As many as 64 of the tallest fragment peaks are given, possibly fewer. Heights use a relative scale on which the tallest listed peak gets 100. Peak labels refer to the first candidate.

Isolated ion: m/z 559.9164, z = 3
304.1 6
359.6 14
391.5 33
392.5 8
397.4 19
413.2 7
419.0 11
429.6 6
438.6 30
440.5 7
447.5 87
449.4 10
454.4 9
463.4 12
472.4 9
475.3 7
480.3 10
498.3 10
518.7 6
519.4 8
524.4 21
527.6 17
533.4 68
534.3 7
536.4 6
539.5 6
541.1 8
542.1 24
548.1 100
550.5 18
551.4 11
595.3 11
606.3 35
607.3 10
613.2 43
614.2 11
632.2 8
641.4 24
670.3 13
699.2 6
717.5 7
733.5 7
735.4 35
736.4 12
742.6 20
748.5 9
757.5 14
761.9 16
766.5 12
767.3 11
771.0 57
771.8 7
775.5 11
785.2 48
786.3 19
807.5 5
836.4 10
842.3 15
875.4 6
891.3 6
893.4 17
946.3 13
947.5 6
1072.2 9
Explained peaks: y4 at 519.4; y5 at 606.3; y6 at 735.4; y7 at 836.4; y8 at 893.4; y8^2 at 447.5; y10^2 at 533.4; y12^2 at 641.4; y14^2 at 742.6; y15^2 at 771.0; b5 at 498.3; b6 at 613.2; b7 at 670.3; b8 at 785.2; b9 at 842.3; b10^2 at 472.4; b15^2 at 766.5; y6-H2O at 717.5; y10-H2O^2 at 524.4; y15-H2O^2 at 761.9; b6-H2O at 595.3; b10-H2O^2 at 463.4; b15-H2O^2 at 757.5; y5 iso1 at 607.3; b6 iso1 at 614.2; y6 iso1 at 736.4; b8 iso1 at 786.3
Rank 1: HGSDTDGDGTESKPFK (confidence 99%)
Modifications: none
Chemical formula: C69H104N20O29
Precursor error: -0.3 ppm
Share of listed intensity explained: 57%
Bond coverage: 12 of 15
Protein: Asparagine--tRNA ligase, cytoplasmic (BEMITA_LOCUS9194, A0A9P0AGW7)
Organism: Bemisia tabaci
Precursor neutral mass: 1676.727 Da
Residues whose order the peaks leave open: S3-D4, K13-F15

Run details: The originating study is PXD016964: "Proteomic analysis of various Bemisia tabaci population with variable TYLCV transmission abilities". Species: Bemisia tabaci. Recorded for this sample: material: whole adult insects; medium: cotton seedlings. For digestion, trypsin was used. Measured on LTQ Orbitrap Velos. The fragment scans are low resolution (about ±0.5 m/z).